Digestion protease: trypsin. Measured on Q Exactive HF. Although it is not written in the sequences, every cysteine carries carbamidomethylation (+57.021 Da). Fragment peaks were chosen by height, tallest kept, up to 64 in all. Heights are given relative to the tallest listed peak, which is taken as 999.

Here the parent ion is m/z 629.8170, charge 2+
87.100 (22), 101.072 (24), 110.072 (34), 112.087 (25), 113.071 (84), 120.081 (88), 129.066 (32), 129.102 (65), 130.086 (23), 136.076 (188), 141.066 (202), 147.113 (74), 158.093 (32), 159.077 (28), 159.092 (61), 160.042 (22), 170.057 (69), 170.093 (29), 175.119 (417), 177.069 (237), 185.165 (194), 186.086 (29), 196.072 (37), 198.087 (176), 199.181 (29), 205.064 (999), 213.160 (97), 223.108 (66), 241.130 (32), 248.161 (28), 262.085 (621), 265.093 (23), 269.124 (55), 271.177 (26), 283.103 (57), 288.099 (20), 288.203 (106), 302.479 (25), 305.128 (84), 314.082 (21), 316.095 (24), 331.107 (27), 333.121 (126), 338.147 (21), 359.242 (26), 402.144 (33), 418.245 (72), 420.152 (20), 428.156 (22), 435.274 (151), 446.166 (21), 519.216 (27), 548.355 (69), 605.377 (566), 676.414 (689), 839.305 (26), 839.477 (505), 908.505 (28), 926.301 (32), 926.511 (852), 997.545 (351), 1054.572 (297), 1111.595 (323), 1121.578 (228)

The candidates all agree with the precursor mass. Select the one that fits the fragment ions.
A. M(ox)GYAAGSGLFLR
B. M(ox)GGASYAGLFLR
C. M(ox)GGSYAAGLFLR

B (M(ox)GGASYAGLFLR). Match counts for b and y ions: 8 for A, 15 for B and 11 for C.

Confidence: 99%
Peak annotations: b(2) 205.064 | y(8) 926.511 | y(6) 676.414 | b(3) 262.085 | y(5) 605.377 | y(7) 839.477 | y(1) 175.119 | y(9) 997.545 | y(11) 1111.595 | y(10) 1054.572 | a(2) 177.069 | b(2)-CH4SO 141.066 | imm Y 136.076 | b(3)-CH4SO 198.087 | y(3) 435.274 | b(4) 333.121 | y(2) 288.203 | imm F 120.081 | a(4) 305.128 | y(3)-NH3 418.245 | y(4) 548.355 | b(4)-CH4SO 269.124 | b(5)-H2O 402.144 | internal-GA 129.066 | y(1)-NH3 158.093 | internal-GGA 186.086 | internal-AS 159.077 | y(8)-H2O 908.505 | b(6)-CH4SO 519.216 | y(2)-NH3 271.177 | imm R-NH3 112.087 | internal-GA-CO 101.072 | b(5) 420.152